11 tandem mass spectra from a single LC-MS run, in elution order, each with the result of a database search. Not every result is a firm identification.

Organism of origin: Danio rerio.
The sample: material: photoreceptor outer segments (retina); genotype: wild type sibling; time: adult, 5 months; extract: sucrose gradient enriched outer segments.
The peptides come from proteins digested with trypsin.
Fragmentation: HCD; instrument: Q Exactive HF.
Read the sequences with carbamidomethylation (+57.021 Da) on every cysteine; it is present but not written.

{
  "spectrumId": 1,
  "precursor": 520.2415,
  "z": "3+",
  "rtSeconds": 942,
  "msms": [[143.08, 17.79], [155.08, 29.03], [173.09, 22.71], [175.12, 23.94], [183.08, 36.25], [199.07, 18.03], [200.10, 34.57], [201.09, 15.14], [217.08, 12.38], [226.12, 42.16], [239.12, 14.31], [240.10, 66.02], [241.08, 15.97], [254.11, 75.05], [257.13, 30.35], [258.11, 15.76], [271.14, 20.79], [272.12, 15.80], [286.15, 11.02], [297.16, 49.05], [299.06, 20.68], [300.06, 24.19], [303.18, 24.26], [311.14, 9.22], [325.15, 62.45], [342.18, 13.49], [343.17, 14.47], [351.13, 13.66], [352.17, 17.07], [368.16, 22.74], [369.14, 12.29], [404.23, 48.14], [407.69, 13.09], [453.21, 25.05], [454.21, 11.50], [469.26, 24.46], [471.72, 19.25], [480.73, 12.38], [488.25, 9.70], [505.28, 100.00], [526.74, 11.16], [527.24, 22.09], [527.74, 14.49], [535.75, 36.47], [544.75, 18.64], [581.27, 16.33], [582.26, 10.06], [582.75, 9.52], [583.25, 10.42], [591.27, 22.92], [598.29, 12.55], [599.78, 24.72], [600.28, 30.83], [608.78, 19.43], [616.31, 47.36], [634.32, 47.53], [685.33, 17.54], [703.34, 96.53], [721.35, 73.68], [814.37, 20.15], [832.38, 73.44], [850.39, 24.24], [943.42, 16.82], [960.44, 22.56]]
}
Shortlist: no reliable match

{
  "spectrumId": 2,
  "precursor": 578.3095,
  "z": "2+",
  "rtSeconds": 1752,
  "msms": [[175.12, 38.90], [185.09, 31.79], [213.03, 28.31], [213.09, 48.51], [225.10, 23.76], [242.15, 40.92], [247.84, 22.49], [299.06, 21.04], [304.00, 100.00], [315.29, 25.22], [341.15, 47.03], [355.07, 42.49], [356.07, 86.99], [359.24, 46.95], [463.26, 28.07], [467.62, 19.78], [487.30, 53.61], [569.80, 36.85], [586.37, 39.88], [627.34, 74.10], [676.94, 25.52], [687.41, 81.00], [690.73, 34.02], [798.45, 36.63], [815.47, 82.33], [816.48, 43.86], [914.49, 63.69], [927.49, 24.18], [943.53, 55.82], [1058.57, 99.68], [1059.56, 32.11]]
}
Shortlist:
* PDQQTVQALR | 99%
Modified residues: none
Intensity explained: 51%
Cleavages seen: 8 of 9
Assigned peaks:
  175.12 y(1)
  185.09 a(2)
  213.09 b(2)
  341.15 b(3)
  359.24 y(3)
  463.26 y(8)-18^2+
  487.30 y(4)
  569.80 prec-17^2+
  586.37 y(5)
  687.41 y(6)
  798.45 y(7)-17
  815.47 y(7)
  943.53 y(8)
  1058.57 y(9)

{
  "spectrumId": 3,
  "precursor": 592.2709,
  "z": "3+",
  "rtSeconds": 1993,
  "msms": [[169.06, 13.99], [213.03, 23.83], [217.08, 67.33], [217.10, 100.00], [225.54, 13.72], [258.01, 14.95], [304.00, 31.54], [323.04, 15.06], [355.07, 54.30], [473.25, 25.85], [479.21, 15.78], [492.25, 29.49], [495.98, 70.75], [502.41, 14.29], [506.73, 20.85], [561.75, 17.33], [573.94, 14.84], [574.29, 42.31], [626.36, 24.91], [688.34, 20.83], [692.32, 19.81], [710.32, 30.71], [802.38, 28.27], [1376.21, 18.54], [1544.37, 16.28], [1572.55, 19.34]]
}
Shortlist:
* EGGLHFSPM(+15.99)NNTSNPR as its M+1 isotope | 90%
Modified residues: oxidation on M9
Intensity explained: 21%
Cleavages seen: 4 of 15
Assigned peaks:
  169.06 b(2)-18
  473.25 y(4)
  574.29 y(5)
  688.34 y(6)
  710.32 b(7)-18
  802.38 y(7)

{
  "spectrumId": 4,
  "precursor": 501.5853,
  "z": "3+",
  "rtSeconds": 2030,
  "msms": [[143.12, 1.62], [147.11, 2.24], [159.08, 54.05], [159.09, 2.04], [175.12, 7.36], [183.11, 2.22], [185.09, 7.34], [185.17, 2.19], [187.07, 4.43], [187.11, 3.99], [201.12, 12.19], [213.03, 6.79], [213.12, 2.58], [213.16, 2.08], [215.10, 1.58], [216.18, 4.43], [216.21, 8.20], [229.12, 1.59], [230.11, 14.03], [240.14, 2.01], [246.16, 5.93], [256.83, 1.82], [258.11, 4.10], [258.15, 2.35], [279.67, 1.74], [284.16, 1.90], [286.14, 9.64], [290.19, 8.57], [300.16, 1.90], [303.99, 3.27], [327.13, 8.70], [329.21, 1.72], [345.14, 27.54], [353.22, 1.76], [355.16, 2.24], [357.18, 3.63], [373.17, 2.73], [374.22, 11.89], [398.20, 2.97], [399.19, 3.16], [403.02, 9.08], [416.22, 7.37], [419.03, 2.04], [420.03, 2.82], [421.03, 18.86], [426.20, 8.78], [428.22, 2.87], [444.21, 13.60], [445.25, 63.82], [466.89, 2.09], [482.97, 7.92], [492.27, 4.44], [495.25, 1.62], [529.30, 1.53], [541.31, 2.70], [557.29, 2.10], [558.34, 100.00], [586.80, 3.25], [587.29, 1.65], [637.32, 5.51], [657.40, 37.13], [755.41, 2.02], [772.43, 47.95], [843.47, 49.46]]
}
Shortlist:
* DLTGGLEEKPEGEK as its M+1 isotope | 50%
Assigned peaks:
  147.11 y(1)
  201.12 a(2)
  229.12 b(2)
  258.15 y(2)-18
  416.22 a(5)
  426.20 b(5)-18
  444.21 b(5)
  495.25 prec-18^3+
  529.30 a(6)
  557.29 b(6)
  586.80 y(11)^2+
  637.32 y(12)^2+

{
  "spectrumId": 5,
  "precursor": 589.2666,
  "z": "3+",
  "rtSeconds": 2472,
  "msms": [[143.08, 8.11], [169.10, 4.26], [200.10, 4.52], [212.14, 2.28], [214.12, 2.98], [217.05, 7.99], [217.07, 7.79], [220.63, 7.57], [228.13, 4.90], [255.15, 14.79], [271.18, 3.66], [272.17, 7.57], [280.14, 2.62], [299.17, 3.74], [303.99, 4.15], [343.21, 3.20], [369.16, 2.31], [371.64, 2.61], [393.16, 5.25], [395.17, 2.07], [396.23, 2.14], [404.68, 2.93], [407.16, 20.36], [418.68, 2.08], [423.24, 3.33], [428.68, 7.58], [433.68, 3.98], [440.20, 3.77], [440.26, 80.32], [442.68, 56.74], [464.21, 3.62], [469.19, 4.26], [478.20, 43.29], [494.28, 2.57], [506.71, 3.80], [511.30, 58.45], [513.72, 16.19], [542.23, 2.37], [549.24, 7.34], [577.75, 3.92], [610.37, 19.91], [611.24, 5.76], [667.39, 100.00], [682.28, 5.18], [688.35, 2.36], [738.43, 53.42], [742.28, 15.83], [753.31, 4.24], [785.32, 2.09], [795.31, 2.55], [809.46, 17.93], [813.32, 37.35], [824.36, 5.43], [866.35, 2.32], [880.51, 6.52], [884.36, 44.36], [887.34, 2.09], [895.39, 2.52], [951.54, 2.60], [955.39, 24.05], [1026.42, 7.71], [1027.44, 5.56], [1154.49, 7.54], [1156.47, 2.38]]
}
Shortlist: no peptide assigned

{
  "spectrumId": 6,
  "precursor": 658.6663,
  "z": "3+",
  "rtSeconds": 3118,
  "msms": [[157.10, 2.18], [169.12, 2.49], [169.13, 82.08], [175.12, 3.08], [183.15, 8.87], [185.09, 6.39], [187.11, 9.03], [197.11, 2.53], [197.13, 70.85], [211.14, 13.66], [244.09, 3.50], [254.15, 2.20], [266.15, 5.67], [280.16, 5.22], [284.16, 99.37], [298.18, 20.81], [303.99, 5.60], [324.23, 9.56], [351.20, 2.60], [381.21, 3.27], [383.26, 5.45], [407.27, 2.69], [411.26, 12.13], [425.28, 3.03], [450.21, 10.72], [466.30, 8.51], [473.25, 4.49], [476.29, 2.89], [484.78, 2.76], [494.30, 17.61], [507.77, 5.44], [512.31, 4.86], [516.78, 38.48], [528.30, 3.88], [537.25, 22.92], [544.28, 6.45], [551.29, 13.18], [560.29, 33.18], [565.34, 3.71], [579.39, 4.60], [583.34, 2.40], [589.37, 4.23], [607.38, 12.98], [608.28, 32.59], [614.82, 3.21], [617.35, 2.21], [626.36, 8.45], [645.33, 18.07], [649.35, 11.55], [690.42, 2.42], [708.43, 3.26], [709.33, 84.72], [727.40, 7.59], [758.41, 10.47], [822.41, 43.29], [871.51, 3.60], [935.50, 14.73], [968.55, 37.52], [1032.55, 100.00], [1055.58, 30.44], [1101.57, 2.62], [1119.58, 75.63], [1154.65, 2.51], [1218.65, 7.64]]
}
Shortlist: no peptide assigned

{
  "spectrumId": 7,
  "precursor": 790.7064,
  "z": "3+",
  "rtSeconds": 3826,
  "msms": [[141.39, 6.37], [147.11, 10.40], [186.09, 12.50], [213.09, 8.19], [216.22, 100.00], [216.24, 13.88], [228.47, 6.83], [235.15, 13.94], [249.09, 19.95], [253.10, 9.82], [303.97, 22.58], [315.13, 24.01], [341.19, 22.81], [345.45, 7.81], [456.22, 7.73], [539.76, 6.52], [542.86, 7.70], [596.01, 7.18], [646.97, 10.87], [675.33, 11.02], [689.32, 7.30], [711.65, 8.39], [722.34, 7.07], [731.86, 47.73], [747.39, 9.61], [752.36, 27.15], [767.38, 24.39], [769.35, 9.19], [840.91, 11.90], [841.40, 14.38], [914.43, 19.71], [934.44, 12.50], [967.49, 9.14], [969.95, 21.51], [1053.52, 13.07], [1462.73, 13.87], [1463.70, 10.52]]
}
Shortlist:
* GGAEVQM(+15.99)FAPDVSQMHVIDHGK as its M+1 isotope | 90%
Modified residues: oxidation on M7
Intensity explained: 41%
Cleavages seen: 10 of 21
Assigned peaks:
  147.11 y(1)
  186.09 b(3)
  315.13 b(4)
  341.19 y(3)
  456.22 y(4)
  731.86 y(13)^2+
  752.36 y(20)^3+
  767.38 y(14)^2+
  840.91 y(15)^2+
  914.43 y(16)^2+
  969.95 y(17)-17^2+
  1462.73 y(13)

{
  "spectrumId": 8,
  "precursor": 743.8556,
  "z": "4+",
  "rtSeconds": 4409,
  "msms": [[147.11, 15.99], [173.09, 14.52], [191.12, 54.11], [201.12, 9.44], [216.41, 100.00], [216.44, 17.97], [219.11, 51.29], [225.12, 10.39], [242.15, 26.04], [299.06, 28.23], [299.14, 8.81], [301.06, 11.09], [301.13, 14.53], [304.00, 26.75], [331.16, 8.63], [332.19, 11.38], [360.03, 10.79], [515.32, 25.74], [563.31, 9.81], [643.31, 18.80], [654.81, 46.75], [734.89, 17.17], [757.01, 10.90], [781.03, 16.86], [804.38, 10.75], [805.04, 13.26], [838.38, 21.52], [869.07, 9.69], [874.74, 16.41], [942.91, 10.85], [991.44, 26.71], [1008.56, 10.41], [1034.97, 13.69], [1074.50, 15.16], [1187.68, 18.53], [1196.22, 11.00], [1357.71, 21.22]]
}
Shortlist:
* AFLQTAASLSPHM(+15.99)YEPHYNYATLSDK as its M+1 isotope | 90%
Modified residues: oxidation on M13
Intensity explained: 37%
Cleavages seen: 11 of 25
Assigned peaks:
  147.11 y(1)
  191.12 a(2)
  219.11 b(2)
  331.16 y(3)-18
  332.19 b(3)
  563.31 y(5)
  654.81 y(11)^2+
  757.01 y(19)^3+
  804.38 y(21)^3+
  942.91 y(15)^2+
  991.44 y(16)^2+
  1034.97 y(17)^2+
  1074.50 y(9)

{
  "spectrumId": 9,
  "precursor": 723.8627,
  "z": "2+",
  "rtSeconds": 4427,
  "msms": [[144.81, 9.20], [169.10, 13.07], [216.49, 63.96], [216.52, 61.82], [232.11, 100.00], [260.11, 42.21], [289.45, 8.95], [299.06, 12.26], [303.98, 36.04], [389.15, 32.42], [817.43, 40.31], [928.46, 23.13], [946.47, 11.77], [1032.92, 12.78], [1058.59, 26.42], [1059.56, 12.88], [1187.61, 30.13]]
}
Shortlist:
* CVELQGLLEEEK | 80%
Assigned peaks:
  232.11 a(2)
  260.11 b(2)
  389.15 b(3)
  817.43 y(7)
  928.46 y(8)-17
  1058.59 y(9)
  1187.61 y(10)

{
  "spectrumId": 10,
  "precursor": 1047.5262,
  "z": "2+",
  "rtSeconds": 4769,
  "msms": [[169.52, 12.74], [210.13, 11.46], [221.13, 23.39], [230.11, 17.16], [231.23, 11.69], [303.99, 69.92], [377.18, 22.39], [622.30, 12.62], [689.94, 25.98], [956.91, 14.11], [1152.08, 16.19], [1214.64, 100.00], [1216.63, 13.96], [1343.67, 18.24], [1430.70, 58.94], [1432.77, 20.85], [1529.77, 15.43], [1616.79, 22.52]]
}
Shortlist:
* TFQTSVSEPAELQLMSTPK | 90%
Modified residues: none
Intensity explained: 57%
Cleavages seen: 6 of 18
Assigned peaks:
  221.13 a(2)
  230.11 QT internal
  377.18 b(3)
  1214.64 y(11)
  1343.67 y(12)
  1430.70 y(13)
  1529.77 y(14)
  1616.79 y(15)

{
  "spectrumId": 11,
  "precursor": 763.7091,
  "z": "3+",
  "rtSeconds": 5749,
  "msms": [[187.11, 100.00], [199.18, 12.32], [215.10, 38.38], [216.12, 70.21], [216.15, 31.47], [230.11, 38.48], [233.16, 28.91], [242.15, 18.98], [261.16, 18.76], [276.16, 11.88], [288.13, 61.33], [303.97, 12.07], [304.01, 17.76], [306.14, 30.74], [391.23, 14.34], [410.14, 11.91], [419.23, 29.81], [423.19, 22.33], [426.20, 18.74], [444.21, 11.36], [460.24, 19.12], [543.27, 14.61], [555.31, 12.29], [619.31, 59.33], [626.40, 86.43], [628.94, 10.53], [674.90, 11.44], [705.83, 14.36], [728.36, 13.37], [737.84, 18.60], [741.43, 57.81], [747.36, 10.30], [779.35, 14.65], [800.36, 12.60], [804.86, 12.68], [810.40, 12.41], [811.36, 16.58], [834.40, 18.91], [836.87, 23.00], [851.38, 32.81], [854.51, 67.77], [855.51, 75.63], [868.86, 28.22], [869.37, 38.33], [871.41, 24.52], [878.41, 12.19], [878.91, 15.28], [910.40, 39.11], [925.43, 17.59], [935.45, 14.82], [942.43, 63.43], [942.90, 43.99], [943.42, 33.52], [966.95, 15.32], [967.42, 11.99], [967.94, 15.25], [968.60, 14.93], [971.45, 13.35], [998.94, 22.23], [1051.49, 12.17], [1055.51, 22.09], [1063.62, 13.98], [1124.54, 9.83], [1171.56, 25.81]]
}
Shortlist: not identified